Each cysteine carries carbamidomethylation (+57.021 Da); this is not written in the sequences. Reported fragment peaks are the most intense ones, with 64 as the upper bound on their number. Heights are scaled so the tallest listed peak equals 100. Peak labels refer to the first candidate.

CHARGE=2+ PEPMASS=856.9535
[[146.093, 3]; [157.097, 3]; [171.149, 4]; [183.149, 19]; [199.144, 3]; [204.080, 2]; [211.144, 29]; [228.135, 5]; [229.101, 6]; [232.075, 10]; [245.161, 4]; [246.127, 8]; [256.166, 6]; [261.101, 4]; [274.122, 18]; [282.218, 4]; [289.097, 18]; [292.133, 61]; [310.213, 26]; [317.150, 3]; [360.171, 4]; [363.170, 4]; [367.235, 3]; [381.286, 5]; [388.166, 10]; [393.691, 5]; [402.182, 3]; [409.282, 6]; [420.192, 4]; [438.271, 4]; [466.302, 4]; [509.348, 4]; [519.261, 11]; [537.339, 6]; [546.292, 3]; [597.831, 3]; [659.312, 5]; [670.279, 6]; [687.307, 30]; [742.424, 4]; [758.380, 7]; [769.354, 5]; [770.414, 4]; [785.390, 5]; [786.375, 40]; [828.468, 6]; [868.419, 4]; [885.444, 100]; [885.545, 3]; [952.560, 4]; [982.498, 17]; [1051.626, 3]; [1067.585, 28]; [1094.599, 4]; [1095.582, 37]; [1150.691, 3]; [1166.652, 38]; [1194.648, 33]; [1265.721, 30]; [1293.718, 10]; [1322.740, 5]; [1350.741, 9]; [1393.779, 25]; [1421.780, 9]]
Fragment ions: 157.097 is internal VG, 171.149 is internal VV-CO, 183.149 is internal PI-CO, 199.144 is internal VV, 204.080 is internal AC-CO, 211.144 is internal PI, 228.135 is internal VGA, 232.075 is internal AC, 256.166 is internal VVG, 274.122 is y2-H2O, 289.097 is internal GAC, 292.133 is y2, 310.213 is internal VPI, 363.170 is y3, 388.166 is internal VGAC, 402.182 is y4-H2O, 409.282 is internal VVPI, 420.192 is y4, 466.302 is internal PIVVG, 519.261 is y5, 537.339 is internal PIVVGA, 597.831 is b11^2, 659.312 is a6, 670.279 is b6-NH3, 687.307 is b6, 758.380 is a7, 769.354 is b7-NH3, 786.375 is b7, 828.468 is y8, 868.419 is b8-NH3, 885.444 is b8, 982.498 is b9, 1067.585 is a10, 1095.582 is b10, 1166.652 is a11, 1194.648 is b11, 1265.721 is a12, 1293.718 is b12, 1322.740 is a13, 1350.741 is b13, 1393.779 is a14, 1421.780 is b14
Plausible peptides:
  DARTNEVVPIVVGACL [firm]
PTMs: only the fixed ones
Monoisotopic mass: 1711.8927 Da
Share of listed intensity explained: 89%
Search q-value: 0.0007
Organism: Caenorhabditis elegans
Residues the ladder does not order: D1-E6, C15-L16

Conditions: organism=Caenorhabditis elegans. Sample conditions: strain: syp-4::ha(ie29); gfp::cosa-1(meIs8); genotype: HA-tagged SYP-4, GFP-tagged COSA-1; material: meiotic nuclei from germline; time: young adult (48 hours after L1); medium: peptone-enriched nematode growth medium with E. coli OP50; treatment: bait: anti-HA antibody (SYP-4::HA); extract: anti-HA immunoprecipitation, in-gel digestion. Proteolytic enzyme: chymotrypsin.